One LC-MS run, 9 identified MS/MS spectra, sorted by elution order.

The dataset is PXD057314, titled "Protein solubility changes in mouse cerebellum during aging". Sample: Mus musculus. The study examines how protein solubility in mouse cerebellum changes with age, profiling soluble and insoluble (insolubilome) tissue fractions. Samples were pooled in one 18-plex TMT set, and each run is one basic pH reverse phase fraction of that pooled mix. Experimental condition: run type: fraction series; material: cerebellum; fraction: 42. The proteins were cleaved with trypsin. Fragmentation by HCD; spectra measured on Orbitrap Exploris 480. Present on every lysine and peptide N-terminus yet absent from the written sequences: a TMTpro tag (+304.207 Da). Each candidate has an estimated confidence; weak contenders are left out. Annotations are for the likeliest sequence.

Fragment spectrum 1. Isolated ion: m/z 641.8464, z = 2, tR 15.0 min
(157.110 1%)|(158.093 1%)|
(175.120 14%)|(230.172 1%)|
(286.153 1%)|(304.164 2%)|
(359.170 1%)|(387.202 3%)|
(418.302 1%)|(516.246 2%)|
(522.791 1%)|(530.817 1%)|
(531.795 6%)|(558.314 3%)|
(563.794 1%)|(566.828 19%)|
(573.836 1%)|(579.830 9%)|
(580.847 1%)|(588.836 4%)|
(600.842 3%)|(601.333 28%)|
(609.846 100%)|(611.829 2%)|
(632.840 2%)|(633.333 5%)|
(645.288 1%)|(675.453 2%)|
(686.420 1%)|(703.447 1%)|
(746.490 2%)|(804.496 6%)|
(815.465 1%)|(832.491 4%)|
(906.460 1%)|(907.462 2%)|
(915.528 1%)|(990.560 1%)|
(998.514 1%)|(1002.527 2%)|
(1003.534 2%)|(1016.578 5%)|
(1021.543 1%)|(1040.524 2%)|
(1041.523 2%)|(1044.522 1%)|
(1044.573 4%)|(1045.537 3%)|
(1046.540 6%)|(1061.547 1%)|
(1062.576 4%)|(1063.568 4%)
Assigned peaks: y1 = 175.120, y2 = 304.164, b1 = 418.302, b3 = 703.447, b4 = 832.491, y1-H2O = 157.110, y1-NH3 = 158.093, y2-H2O = 286.153, y3-CH4SO = 387.202, y4-CH4SO = 516.246, y5-CH4SO = 645.288, b3-NH3 = 686.420, b4-NH3 = 815.465, b5-CH4SO = 915.528, b6-CH4SO = 1044.573, a3 = 675.453, a4 = 804.496, parent-CH4SO^2 = 609.846, parent-H2O^2 = 632.840, parent-NH3^2 = 633.333
Peptide: LREEM[Oxidation]ER - 90%

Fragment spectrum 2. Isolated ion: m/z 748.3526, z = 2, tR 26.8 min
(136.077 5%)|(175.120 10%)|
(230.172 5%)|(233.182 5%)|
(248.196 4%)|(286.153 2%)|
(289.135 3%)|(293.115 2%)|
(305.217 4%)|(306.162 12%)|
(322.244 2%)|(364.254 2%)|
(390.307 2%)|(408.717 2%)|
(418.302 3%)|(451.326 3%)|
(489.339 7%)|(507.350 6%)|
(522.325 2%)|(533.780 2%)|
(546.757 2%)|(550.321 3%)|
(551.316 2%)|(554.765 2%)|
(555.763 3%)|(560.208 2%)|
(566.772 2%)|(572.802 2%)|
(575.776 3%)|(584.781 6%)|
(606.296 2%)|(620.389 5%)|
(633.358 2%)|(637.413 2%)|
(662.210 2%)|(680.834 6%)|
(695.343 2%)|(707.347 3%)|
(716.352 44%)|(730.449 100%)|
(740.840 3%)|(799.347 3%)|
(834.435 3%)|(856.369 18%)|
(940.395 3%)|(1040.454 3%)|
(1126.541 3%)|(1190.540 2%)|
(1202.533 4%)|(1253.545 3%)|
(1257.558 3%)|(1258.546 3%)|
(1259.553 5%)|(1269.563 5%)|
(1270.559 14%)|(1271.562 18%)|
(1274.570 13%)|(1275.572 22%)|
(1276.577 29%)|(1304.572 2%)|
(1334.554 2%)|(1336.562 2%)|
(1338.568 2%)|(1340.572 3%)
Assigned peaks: y1 = 175.120, y2 = 306.162, y6 = 799.347, b3 = 550.321, b8 = 1190.540, y2-NH3 = 289.135, y9-CH4SO = 1040.454, b4-CH4SO = 633.358, b6-CH4SO = 834.435, b8-CH4SO = 1126.541, a1 = 364.254, a3 = 522.325, parent-CH4SO^2 = 716.352, imm(Y) = 136.077, intact tag = 305.217
Peptide: SGTM[Oxidation]NSYEMR - 90%

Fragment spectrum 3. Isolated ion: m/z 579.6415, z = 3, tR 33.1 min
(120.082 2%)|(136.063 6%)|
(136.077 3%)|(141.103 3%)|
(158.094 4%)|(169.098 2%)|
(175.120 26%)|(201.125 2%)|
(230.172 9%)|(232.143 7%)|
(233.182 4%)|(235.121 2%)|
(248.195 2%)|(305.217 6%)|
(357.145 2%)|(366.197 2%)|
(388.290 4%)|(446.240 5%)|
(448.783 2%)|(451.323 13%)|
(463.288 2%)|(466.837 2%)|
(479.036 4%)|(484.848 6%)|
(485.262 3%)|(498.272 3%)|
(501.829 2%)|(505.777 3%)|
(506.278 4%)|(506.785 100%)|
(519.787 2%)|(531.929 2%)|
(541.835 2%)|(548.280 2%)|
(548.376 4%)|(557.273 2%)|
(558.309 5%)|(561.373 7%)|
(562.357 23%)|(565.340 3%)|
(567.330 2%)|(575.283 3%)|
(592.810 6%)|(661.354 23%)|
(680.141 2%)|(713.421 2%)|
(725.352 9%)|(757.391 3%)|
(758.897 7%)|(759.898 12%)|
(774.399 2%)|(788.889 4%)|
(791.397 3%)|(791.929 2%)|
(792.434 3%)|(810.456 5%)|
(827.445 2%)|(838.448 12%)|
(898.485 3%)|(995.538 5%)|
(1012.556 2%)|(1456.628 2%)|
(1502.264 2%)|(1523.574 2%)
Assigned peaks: y1 = 175.120, y4 = 446.240, y5 = 575.283, y6^2 = 366.197, y9 = 1012.556, y9^2 = 506.785, b2 = 463.288, b4 = 725.352, y1-NH3 = 158.094, y5-H2O = 557.273, y7-NH3 = 827.445, y8-NH3 = 898.485, y9-NH3 = 995.538, y9-NH3^2 = 498.272, b4-CH4SO = 661.354, parent-CH4SO^3 = 558.309, int. PA-CO = 141.103, int. PA = 169.098, int. PALRE = 567.330, intact tag = 305.217
Peptide: GTM[Oxidation]DPALREAAER - 99%

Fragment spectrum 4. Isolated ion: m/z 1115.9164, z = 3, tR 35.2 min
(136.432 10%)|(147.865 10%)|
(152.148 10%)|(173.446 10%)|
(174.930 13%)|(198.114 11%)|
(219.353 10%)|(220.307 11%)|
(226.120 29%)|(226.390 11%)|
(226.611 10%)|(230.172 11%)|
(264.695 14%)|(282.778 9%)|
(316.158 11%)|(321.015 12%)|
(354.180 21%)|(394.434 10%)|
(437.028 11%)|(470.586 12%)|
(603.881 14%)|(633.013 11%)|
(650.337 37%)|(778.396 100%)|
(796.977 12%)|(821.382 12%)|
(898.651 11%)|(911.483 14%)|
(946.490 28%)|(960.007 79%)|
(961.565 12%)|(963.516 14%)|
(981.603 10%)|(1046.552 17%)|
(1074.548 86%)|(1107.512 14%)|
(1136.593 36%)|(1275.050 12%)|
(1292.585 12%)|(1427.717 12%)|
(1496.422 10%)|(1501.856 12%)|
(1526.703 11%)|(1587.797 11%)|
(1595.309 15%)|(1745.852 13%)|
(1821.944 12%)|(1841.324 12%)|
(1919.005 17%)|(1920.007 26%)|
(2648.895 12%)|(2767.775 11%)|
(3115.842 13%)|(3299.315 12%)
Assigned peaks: y8 = 821.382, y11 = 1107.512, y13 = 1292.585, y15 = 1821.944, y15^2 = 911.483, y16 = 1919.005, y16^2 = 960.007, y19^2 = 1136.593, b3 = 650.337, b4 = 778.396, b6 = 946.490, b7 = 1074.548, b10 = 1427.717, a7 = 1046.552, int. QP = 226.120, int. QPQ = 354.180, y16 iso1 = 1920.007
Peptide: SEEQPAQPQQPPKGQSQASNGTGTER - 90%

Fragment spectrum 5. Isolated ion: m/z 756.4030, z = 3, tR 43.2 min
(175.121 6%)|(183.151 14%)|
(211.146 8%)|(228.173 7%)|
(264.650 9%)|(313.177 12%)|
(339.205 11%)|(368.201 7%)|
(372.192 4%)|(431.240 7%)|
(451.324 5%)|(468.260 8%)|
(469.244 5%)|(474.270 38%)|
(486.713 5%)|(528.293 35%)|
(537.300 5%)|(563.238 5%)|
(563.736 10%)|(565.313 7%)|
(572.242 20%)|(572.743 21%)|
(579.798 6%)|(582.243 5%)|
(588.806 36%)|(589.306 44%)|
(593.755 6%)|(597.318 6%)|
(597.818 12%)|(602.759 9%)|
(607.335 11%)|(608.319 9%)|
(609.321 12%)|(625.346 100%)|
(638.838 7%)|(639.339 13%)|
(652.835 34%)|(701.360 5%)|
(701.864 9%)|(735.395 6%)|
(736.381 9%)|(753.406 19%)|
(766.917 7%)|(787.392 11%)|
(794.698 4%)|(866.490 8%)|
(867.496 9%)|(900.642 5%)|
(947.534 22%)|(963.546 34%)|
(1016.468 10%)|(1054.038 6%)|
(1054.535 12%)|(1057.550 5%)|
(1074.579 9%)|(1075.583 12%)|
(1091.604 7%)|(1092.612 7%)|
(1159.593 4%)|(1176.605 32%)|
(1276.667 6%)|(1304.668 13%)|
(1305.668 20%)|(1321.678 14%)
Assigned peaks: y1 = 175.121, y5 = 431.240, y6 = 528.293, y6^2 = 264.650, y7 = 625.346, y7^2 = 313.177, y8 = 753.406, y9 = 866.490, y10 = 963.546, y11 = 1091.604, b7 = 947.534, b7^2 = 474.270, b10 = 1176.605, b10^2 = 588.806, b11 = 1304.668, b11^2 = 652.835, b12^2 = 701.360, y7-NH3 = 608.319, y8-NH3 = 736.381, y11-NH3 = 1074.579, b10-H2O^2 = 579.798, a11 = 1276.667, int. PL-CO = 183.151, int. PL = 211.146, int. QPL = 339.205, b10^2 iso1 = 589.306, y9 iso1 = 867.496, y11-NH3 iso1 = 1075.583, y11 iso1 = 1092.612, b11 iso1 = 1305.668
Peptide: RSAAAADGGDQPLQPPGAAGR - 90%

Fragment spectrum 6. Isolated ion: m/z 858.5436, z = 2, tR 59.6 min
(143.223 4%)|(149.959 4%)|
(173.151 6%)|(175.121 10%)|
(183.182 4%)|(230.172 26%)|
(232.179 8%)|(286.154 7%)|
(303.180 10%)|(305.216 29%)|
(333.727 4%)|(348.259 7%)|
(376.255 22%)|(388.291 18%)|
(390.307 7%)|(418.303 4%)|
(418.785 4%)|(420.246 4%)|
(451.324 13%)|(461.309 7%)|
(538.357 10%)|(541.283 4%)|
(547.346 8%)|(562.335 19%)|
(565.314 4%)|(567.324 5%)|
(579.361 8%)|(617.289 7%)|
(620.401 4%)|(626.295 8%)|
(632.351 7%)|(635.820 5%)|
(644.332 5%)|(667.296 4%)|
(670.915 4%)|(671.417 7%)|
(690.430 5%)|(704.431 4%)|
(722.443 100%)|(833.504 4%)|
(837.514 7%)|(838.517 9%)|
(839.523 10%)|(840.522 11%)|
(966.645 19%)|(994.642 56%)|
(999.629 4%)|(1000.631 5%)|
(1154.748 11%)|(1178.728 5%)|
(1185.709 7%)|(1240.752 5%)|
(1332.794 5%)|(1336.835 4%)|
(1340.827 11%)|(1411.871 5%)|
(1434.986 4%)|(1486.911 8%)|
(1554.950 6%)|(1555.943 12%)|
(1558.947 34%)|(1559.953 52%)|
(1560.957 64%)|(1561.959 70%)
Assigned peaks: y1 = 451.324, y2 = 538.357, y4 = 722.443, y5 = 1154.748, y6 = 1340.827, y6^2 = 670.915, b1 = 376.255, b2 = 562.335, b3 = 994.642, b5 = 1178.728, y4-H2O = 704.431, a1 = 348.259, a3 = 966.645, intact tag = 305.216, y6^2 iso1 = 671.417
Peptide: AWKPSSK - 99%

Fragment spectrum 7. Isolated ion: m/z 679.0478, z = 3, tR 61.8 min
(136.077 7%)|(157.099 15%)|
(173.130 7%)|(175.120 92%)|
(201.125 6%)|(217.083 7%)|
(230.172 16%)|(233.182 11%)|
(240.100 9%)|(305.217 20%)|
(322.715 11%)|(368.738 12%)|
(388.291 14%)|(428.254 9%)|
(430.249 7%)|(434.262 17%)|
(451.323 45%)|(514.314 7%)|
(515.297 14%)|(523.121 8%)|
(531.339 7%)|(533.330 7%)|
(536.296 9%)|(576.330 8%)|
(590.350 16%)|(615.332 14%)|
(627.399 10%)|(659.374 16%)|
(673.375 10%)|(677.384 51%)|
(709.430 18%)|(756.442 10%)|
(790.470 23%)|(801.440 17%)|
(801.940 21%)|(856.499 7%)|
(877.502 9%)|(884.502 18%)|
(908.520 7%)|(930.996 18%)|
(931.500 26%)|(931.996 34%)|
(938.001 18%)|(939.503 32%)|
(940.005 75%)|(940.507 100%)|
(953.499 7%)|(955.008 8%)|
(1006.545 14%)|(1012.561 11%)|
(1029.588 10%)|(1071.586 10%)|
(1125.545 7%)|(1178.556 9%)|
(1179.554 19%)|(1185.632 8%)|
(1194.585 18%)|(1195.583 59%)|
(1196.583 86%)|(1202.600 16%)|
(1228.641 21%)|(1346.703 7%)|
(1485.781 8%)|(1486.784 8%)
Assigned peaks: y1 = 175.120, y4 = 531.339, y5^2 = 322.715, y8 = 1029.588, y8^2 = 515.297, y14^2 = 801.440, b1 = 434.262, b2 = 533.330, b3 = 590.350, b4 = 677.384, b5 = 790.470, b6 = 877.502, b7 = 1006.545, y4-NH3 = 514.314, y5-NH3 = 627.399, y6-NH3 = 756.442, y7-NH3 = 884.502, y8-NH3 = 1012.561, y10-NH3 = 1228.641, y13-NH3 = 1485.781, b4-H2O = 659.374, b11-H2O = 1486.784, parent-NH3^3 = 673.375, intact tag = 305.217, y14^2 iso1 = 801.940
Peptide: EVGSISEQQELTVRR - 99%

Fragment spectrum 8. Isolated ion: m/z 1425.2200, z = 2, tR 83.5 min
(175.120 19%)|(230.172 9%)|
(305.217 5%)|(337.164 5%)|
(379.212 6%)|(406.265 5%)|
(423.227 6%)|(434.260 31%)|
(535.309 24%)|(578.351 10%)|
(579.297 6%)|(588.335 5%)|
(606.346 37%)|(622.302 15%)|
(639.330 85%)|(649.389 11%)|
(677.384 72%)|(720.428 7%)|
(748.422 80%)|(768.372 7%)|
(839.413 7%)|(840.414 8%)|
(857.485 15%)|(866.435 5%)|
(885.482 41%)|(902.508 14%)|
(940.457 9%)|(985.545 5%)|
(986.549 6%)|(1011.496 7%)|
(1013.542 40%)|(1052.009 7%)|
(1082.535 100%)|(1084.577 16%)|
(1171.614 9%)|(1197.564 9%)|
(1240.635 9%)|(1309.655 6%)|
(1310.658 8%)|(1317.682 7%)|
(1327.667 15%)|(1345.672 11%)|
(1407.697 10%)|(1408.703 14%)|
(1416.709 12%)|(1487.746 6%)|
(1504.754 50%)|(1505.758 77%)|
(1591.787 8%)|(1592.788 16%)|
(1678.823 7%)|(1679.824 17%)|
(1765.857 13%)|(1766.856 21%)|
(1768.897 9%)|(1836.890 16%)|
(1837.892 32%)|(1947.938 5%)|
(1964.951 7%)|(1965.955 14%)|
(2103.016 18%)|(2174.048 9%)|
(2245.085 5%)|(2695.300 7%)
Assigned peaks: y1 = 175.120, y3 = 379.212, y5 = 639.330, y6 = 768.372, y7 = 839.413, y8 = 940.457, y9 = 1011.496, y10 = 1082.535, y11 = 1197.564, y12 = 1310.658, y13 = 1407.697, y14 = 1504.754, y15 = 1591.787, y16 = 1678.823, y17 = 1765.857, y18 = 1836.890, y19 = 1964.951, b1 = 434.260, b2 = 535.309, b3 = 606.346, b4 = 677.384, b5 = 748.422, b6 = 885.482, b7 = 1013.542, b8 = 1084.577, b9 = 1171.614, b11 = 1345.672, y5-NH3 = 622.302, y19-NH3 = 1947.938, b3-H2O = 588.335, b10-H2O = 1240.635, b11-H2O = 1327.667, a1 = 406.265, a3 = 578.351, a4 = 649.389, a5 = 720.428, a6 = 857.485, a7 = 985.545, a11 = 1317.682, parent-NH3^2 = 1416.709, int. AHQ = 337.164, int. PPID = 423.227, intact tag = 305.217, a7 iso1 = 986.549, y13 iso1 = 1408.703, y14 iso1 = 1505.758, y17 iso1 = 1766.856, y18 iso1 = 1837.892, y19 iso1 = 1965.955
Peptide: ETAAAHQASSSPPIDAATAEPYGFR - 99%

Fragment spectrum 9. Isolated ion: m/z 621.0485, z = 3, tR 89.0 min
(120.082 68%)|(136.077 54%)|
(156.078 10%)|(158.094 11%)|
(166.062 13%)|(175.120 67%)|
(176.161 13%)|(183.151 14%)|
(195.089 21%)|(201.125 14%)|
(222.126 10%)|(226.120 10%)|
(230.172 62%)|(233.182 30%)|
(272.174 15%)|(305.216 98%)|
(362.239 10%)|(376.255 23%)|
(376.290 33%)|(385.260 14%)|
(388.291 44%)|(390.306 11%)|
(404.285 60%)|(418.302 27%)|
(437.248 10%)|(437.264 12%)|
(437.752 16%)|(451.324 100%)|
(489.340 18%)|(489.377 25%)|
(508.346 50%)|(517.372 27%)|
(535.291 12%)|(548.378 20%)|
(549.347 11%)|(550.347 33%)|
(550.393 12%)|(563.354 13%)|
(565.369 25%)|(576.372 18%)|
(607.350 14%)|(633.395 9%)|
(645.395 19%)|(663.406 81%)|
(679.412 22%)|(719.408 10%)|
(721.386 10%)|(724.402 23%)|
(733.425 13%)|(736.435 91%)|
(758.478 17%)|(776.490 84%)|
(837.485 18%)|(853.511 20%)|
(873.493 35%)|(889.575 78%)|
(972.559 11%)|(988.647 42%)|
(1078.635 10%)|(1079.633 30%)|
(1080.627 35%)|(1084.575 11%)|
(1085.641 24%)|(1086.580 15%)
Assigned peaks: y1 = 451.324, y2 = 565.369, y3 = 679.412, y4 = 736.435, y5 = 873.493, y5^2 = 437.248, y6 = 972.559, y7 = 1085.641, b1 = 376.255, b2 = 489.340, b3 = 576.372, b4 = 663.406, b5 = 776.490, b6 = 889.575, b7 = 988.647, b8^2 = 563.354, y4-NH3 = 719.408, b4-H2O = 645.395, b5-H2O = 758.478, a3 = 548.378, intact tag = 305.216
Peptide: ALSSLLVHGNNK - 99%